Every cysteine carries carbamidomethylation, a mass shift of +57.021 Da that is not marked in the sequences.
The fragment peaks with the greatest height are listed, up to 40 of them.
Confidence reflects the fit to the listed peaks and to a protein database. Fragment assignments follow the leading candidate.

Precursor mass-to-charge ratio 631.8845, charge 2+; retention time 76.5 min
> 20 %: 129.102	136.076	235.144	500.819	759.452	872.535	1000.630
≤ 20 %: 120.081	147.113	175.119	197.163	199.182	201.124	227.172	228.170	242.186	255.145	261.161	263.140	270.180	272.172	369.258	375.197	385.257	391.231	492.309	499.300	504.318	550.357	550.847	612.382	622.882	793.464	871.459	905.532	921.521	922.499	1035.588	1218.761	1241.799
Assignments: 175.119 y1, 272.172 y2, 385.257 y3, 499.300 y4, 612.382 y5, 759.452 y6, 872.535 y7, 1000.630 y8, 500.819 y8^2, 550.357 y9^2, 263.140 b2, 391.231 b3, 504.318 b4, 255.145 y2-17, 492.309 y8-17^2, 235.144 a2, 622.882 parent-18^2, 228.170 int. VK, 242.186 int. KI, 261.161 int. IF, 120.081 imm F, 136.076 imm Y
First choice: YVKIFINLPR
Probability: 0.99
Monoisotopic mass: 1261.7547 Da | Precursor error: -0.2 ppm | Bond coverage: 9 of 9 | Protein: Thioredoxin-like protein 1 (TXNL1, O43396) | Taxon: Homo sapiens | Residues the ladder does not order: none

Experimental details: Source species: Homo sapiens. Proteins were cut into peptides with trypsin. Fragmentation by HCD.